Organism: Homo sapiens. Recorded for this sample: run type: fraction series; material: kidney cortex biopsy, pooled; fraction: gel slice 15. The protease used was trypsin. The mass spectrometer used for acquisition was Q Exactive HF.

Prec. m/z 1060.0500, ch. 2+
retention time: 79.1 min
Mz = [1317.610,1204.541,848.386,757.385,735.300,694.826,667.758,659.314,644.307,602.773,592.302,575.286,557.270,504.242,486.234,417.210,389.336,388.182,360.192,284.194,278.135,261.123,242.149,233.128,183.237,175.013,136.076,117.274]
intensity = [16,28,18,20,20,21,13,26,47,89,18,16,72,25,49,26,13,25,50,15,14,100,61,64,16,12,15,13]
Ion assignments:
278.135,y3 +STA
261.123,b2 +(+26.02)-YA
360.192,b3 +V
417.210,b4 +G
504.242,b5 +S
575.286,b6 +A
735.300,b7 +C(+57.02)
848.386,b8 +I
1204.541,b13
1317.610,b14 +I
388.182,y4-H2O
486.234,b5-H2O
557.270,b6-H2O
233.128,a2
242.149,internal-IQ
284.194,internal-IAV
136.076,imm Y
Candidate sequences:
  (+26.02)-YAVGSAC(+57.02)IGGGQGIAVIIQSTA	about even
Neutral mass: 2118.085 Da